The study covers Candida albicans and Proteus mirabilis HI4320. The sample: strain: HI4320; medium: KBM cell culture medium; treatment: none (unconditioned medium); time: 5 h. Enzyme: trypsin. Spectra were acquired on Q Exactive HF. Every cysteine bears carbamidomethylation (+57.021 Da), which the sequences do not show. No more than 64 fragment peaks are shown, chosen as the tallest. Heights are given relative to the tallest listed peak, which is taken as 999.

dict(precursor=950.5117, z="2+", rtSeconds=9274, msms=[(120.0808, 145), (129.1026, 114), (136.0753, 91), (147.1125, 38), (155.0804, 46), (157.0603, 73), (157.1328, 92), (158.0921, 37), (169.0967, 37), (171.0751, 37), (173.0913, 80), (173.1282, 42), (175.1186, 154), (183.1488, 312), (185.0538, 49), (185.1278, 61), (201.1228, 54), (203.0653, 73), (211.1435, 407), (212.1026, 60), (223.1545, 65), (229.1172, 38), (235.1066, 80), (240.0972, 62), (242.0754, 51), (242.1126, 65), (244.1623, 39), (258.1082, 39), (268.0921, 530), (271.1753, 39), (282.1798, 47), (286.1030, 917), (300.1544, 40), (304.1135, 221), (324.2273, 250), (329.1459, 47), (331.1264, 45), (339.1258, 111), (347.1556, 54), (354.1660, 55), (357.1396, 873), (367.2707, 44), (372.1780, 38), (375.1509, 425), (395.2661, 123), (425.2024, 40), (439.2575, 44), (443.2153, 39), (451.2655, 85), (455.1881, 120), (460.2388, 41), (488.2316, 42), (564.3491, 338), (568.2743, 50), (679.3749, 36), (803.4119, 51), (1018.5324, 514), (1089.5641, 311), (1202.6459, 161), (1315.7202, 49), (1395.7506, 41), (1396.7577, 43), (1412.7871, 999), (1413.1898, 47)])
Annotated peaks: y12 = 1412.7871; b3-H2O = 286.1030; b4-H2O = 357.1396; y8 = 1018.5324; b4 = 375.1509; int IP = 211.1435; y4 = 564.3491; int IP-CO = 183.1488; y9 = 1089.5641; int IPL = 324.2273; b3 = 304.1135; y10 = 1202.6459; y1 = 175.1186; int AIPL = 395.2661; int PNQD = 455.1881; int AI-CO = 157.1328; immonium Y = 136.0753; y3 = 451.2655; int TA = 173.0913; b2 = 203.0653; int AI = 185.1278; int PN = 212.1026; a4 = 347.1556; int DI-CO = 201.1228; int PNQDI = 568.2743; b2-H2O = 185.0538; y11 = 1315.7202; int AIP = 282.1798; int TA-H2O = 155.0804; y12-NH3 M+1 = 1396.7577; b5 = 488.2316; y12-NH3 = 1395.7506; a5 = 460.2388; y2-NH3 = 271.1753; int DI = 229.1172; int AP = 169.0967; y1-NH3 = 158.0921; y5 = 679.3749
Best candidate: DSTAIPLLAPNQDIYLR - secure
Molecular formula: C85H138N22O27 | Precursor error: -0.7 ppm | Intensity explained: 79% | Bond coverage: 12 of 16 | Protein match: Uroporphyrin-III C-methyltransferase (hemX, B4F1X1) | Protein's organism: Proteus mirabilis